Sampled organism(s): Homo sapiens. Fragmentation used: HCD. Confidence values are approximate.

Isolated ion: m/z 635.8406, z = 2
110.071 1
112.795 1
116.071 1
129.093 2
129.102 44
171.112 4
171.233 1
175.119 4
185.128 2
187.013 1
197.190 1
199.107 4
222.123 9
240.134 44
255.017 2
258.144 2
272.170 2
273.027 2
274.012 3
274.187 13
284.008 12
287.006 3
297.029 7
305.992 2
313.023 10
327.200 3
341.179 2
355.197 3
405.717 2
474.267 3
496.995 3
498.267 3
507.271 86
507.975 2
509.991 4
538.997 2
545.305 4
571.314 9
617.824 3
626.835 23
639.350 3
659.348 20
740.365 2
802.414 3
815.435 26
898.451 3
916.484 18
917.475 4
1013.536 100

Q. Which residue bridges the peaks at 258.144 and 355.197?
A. Between the peaks lies a gap of 97.053, matching proline (P), for which the residue mass is 97.053.

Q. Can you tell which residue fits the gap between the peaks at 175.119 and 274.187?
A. A residue mass of 99.068, that of valine (V), matches the observed gap of 99.068.

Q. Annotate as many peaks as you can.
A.
175.119 → y1
274.187 → y2
474.267 → y4
545.305 → y5
659.348 → y6
815.435 → y8
916.484 → y9
1013.536 → y10
507.271 → y10²⁺
571.314 → y11²⁺
258.144 → b2
355.197 → b3
498.267 → y10-H2O²⁺
240.134 → b2-H2O
327.200 → a3
626.835 → precursor-H2O²⁺
171.112 → internal PT-CO
199.107 → internal PT

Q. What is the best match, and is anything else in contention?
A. {"EKPTGVNAAEVR": "99%"}

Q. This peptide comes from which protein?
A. Trans-1,2-dihydrobenzene-1,2-diol dehydrogenase (DHDH, Q9UQ10), residues 96 to 107.

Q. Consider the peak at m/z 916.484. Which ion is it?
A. That's y9 at m/z 916.484, in other words the last 9 residues (TGVNAAEVR), charge 1+.

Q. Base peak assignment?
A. You are looking at y10 at m/z 1013.536, which corresponds to the last 10 residues (PTGVNAAEVR), charge 1+.